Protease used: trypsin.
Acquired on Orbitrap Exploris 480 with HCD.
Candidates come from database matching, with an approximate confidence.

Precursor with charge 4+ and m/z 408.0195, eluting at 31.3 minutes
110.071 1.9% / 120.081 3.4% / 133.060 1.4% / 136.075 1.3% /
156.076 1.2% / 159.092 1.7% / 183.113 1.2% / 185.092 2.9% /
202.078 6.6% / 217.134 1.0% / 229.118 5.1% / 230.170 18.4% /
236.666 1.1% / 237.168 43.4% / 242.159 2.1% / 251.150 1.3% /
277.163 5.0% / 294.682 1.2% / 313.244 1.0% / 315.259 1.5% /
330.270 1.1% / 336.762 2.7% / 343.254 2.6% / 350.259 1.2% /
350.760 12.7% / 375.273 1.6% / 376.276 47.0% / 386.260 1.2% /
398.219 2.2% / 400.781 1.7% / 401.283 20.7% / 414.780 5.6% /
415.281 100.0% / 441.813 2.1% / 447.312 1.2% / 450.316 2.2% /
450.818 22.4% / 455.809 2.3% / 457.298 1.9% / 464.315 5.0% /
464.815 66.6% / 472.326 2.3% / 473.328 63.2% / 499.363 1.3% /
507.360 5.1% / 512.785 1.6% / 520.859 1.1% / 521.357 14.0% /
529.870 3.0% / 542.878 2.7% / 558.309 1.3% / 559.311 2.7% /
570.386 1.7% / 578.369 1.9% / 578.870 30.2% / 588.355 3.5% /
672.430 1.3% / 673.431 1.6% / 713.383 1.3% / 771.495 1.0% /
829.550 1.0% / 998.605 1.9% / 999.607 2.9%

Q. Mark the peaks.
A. 229.118 = internal EV, 230.170 = cleaved tag, 237.168 = y2^2, 294.682 = y3^2, 315.259 = a1, 343.254 = b1, 350.760 = b2^2, 376.276 = y1, 415.281 = b3^2, 455.809 = b4-H2O^2, 464.815 = b4^2, 473.328 = y2, 521.357 = b5^2, 578.870 = b6^2, 588.355 = y3, 829.550 = b3

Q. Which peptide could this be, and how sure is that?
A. [+229.1629]-LK[+229.1629]EVLDPK[+229.1629], 99%

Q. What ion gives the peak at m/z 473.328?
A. At m/z 473.328: y2, corresponding to the last 2 residues (PK), charge 1+.

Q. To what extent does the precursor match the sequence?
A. The calculated m/z equals 408.0193; accordingly, the error equals +0.5 ppm.